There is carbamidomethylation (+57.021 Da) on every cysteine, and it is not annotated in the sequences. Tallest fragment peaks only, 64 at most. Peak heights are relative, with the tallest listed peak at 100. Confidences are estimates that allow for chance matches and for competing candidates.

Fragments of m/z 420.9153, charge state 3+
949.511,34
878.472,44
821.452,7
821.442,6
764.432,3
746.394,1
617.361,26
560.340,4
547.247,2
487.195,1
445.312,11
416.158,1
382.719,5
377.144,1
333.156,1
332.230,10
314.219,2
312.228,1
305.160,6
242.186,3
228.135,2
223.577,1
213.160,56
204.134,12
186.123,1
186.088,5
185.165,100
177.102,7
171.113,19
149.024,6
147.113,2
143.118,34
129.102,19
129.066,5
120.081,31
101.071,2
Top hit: VLVAGGFGDLKGK
Chance of being right: 0.99
Molecular formula: C58H97N15O16
Error: +0.2 ppm
Bond coverage: 11 of 12
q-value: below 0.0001
Protein match: Uncharacterized aminotransferase OR putativesoluble hydrogenase, small subunit (NVIE_011960, A0A060HFQ8)
Residues: 320-332
Taxon: Nitrososphaera viennensis
Precursor neutral mass: 1259.724 Da
Order taken from the database: V1-L2
Peak annotations:
a2 185.165
b2 213.160
y9 878.472
y10 949.511
internal-VA-CO 143.118
immonium F 120.081
y6 617.361
y1-H2O 129.102
internal-VA 171.113
y2 204.134
y4 445.312
y3 332.230
y8 821.452
internal-AG 129.066
y7++ 382.719
internal-AGG 186.088
y5 560.340
internal-LK 242.186
y7 764.432
internal-AG-CO 101.071
y3-H2O 314.219
y1 147.113
internal-VAG 228.135
internal-AGGF 333.156
internal-GFGD 377.144
b3 312.228
y2-H2O 186.123

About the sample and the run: The specimen is from Nitrososphaera viennensis EN76. Recorded for this sample: strain: EN76; material: cells; treatment: copper limitation (TETA chelator); time: 13 days; extract: TRIzol protein extract. Protease: trypsin. The experiment used Q Exactive Plus as its mass spectrometer. Fragment peaks have been charge-reduced to 1+ wherever their charge could be determined.